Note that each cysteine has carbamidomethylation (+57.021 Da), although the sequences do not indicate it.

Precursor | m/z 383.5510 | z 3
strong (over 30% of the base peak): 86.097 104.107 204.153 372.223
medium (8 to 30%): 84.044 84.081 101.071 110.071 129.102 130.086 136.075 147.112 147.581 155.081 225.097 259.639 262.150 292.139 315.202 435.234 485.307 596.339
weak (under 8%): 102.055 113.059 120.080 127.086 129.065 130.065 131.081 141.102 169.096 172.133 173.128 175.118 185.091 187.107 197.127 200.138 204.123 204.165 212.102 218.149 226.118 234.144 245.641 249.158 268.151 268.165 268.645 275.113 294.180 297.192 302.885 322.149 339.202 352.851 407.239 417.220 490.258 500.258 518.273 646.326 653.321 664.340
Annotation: 147.112 is y1; 218.149 is y2; 315.202 is y3; 372.223 is y4; 485.307 is y5; 225.097 is b2; 322.149 is b3; 435.234 is b4; 268.645 is b5^2; 664.340 is b6; 129.102 is y1-H2O; 130.086 is y1-NH3; 200.138 is y2-H2O; 297.192 is y3-H2O; 596.339 is y6-NH3; 417.220 is b4-H2O; 518.273 is b5-H2O; 259.639 is b5-H2O^2; 646.326 is b6-H2O; 407.239 is a4; 127.086 is internal-GP-CO; 141.102 is internal-PA-CO; 155.081 is internal-GP; 169.096 is internal-PA; 185.091 is internal-SP; 226.118 is internal-GPA; 268.165 is internal-LGP; 339.202 is internal-LGPA; 84.044 is Imm-Q-NH3; 84.081 is Imm-K-NH3; 86.097 is Imm-L/I; 101.071 is Imm-Q; 110.071 is Imm-H
Leading candidate: HSPLTQLGPAK, high, 99%
Modifications: none
Monoisotopic mass: 1147.6350 Da
Explained intensity: 65%
Bond coverage: 9 of 10
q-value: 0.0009
Protein: Small ribosomal subunit protein bS1m (Mrps28, Q9CY16)
Taxon: Mus musculus

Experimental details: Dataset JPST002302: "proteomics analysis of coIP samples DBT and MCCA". This one is from Mus musculus. Sample conditions: genotype: wild type; treatment: anti-DBT antibody pull-down. Digestion: trypsin. Data were collected with HCD fragmentation on Q Exactive.